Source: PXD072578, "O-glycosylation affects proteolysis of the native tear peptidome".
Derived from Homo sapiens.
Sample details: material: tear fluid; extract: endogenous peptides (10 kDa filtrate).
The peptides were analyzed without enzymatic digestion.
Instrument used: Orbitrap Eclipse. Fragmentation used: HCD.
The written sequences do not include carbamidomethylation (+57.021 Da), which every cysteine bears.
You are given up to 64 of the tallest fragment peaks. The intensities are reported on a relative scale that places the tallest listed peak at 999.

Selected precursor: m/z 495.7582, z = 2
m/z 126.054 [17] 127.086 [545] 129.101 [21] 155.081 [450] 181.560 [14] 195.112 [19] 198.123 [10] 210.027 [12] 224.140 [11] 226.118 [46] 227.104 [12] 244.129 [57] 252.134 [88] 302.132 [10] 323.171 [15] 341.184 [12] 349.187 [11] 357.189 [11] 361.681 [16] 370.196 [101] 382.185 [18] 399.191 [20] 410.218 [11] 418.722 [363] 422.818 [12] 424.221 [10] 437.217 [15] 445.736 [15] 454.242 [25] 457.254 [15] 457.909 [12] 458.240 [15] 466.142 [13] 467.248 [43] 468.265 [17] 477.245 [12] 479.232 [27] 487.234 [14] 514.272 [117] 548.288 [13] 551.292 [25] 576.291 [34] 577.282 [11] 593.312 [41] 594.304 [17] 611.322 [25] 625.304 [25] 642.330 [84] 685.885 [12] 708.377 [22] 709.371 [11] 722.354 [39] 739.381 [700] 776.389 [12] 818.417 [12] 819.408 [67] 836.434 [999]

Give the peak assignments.
| m/z | ion |
|---|---|
| 244.129 | y2 |
| 457.254 | y4 |
| 514.272 | y5 |
| 642.330 | y6 |
| 739.381 | y7 |
| 370.196 | y7 2+ |
| 836.434 | y8 |
| 418.722 | y8 2+ |
| 467.248 | y9 2+ |
| 155.081 | b2 |
| 252.134 | b3 |
| 349.187 | b4 |
| 477.245 | b5 |
| 226.118 | y2-H2O |
| 227.104 | y2-NH3 |
| 625.304 | y6-NH3 |
| 722.354 | y7-NH3 |
| 361.681 | y7-NH3 2+ |
| 819.408 | y8-NH3 |
| 127.086 | a2 |
| 224.140 | a3 |
| 195.112 | internal-PP |
| 323.171 | internal-PPQ |
| 437.217 | internal-PPQGG |
| 593.312 | internal-PPQGGR |

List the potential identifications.
GPPPQGGRPQ
How sure: 99%
Alternatives: none

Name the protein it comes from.
Salivary acidic proline-rich phosphoprotein 1/2 (PRH1, P02810), residues 148 to 157.